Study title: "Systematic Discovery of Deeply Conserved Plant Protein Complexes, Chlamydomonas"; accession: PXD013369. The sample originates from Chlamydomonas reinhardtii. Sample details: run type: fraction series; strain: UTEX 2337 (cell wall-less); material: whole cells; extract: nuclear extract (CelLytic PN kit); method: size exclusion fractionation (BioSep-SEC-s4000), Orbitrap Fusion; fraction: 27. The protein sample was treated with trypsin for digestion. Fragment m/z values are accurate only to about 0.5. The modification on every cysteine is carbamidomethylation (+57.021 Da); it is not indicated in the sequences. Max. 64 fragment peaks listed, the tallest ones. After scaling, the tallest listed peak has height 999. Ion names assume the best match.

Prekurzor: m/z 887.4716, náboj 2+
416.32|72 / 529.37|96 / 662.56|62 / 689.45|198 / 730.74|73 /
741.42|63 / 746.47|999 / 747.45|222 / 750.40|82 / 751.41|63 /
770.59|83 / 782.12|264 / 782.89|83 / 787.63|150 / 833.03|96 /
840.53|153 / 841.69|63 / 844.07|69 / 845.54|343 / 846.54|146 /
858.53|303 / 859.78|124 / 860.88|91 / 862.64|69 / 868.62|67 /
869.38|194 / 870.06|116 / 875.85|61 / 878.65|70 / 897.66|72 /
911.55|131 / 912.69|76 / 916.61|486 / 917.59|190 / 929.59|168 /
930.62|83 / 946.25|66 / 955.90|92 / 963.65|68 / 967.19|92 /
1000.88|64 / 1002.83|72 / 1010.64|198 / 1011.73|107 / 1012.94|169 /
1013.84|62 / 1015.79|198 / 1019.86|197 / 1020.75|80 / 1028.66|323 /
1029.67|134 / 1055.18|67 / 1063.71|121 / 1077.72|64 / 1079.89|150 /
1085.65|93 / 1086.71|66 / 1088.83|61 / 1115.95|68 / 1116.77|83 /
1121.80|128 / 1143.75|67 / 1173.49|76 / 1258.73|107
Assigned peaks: 416.32: y3+ +LQR, 529.37: y4+ +L, 689.45: y5+ +C, 746.47: y6+ +G, 845.54: y7+ +V, 916.61: y8+ +A, 1015.79: y9+ +V, 1143.75: y10+ +Q, 1258.73: y11+ +D, 787.63: y14++ +LAM, 858.53: b8+, 929.59: b9+ +A, 1028.66: b10+ +V, 1085.65: b11+ +G, 741.42: b7-H2O+, 840.53: b8-H2O+, 911.55: b9-H2O+, 1010.64: b10-H2O+, 878.65: parent-H2O++, 747.45: y6+ M+1, 841.69: b8-H2O+ M+1, 846.54: y7+ M+1, 912.69: b9-H2O+ M+1, 917.59: y8+ M+1, 930.62: b9+ M+1, 1011.73: b10-H2O+ M+1, 1029.67: b10+ M+1, 1086.71: b11+ M+1
Likeliest peptide: TVLAMDQVAVGCLLQR
ID confidence: secure, 99%
Alternatives: -
Modified residues: only the fixed ones; Molecular formula: C75H132N22O23S2; Monoisotopic mass: 1772.9277 Da; Precursor mass error: +0.5 ppm; Share of listed intensity explained: 61%; Cleavages seen: 10 of 15; Protein match: Gem-associated protein 2 (CHLRE_09g405650v5, A0A2K3DF81); Residues: 319-334; Organism: Chlamydomonas reinhardtii; Order taken from the database: T1-V2, L3-M5, L14-R16